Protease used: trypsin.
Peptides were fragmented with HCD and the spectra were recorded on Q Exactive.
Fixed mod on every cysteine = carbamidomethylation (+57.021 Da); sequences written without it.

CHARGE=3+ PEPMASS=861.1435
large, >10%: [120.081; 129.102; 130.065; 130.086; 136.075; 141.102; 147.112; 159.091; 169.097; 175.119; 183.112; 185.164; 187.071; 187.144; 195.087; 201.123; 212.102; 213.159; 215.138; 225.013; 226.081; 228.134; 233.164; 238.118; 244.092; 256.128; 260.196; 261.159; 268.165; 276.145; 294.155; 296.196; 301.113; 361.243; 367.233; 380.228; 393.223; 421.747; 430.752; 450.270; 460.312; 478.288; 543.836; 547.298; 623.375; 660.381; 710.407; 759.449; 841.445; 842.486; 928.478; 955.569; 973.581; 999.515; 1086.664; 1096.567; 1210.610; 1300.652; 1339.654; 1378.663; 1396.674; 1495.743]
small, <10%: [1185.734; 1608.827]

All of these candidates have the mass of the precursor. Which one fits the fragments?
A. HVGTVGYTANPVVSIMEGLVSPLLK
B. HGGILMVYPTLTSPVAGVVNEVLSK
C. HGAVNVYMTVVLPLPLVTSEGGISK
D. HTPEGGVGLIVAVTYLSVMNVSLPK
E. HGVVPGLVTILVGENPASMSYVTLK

E: HGVVPGLVTILVGENPASMSYVTLK. Totals of matched b and y ions: 6 for A, 2 for B, 2 for C, 1 for D and 27 for E.

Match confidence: 0.90
Interpreted peaks:
mz,ion
147.112,y1+
260.196,y2+
361.243,y3+
460.312,y4+
623.375,y5+
710.407,y6+
841.445,y7+
928.478,y8+
999.515,y9+
1096.567,y10+
1210.610,y11+
1339.654,y12+
1396.674,y13+
1495.743,y14+
1608.827,y15+
195.087,b2+
294.155,b3+
393.223,b4+
547.298,b6+
660.381,b7+
759.449,b8+
380.228,b8++
430.752,b9++
973.581,b10+
1086.664,b11+
543.836,b11++
1185.734,b12+
129.102,y1-H2O+
130.086,y1-NH3+
1378.663,y13-H2O+
276.145,b3-H2O+
842.486,b9-H2O+
421.747,b9-H2O++
955.569,b10-H2O+
478.288,b10-H2O++
141.102,int. PA-CO
169.097,int. PA
183.112,int. VT-H2O
185.164,int. LV-CO
187.071,int. GE
187.144,int. TI-CO
201.123,int. VT
212.102,int. NP
213.159,int. LV
215.138,int. TI
226.081,int. EN-H2O
238.118,int. PAS-H2O
244.092,int. EN
256.128,int. PAS
268.165,int. PGL
296.196,int. VVP
301.113,int. GEN
367.233,int. VPGL
136.075,immonium Y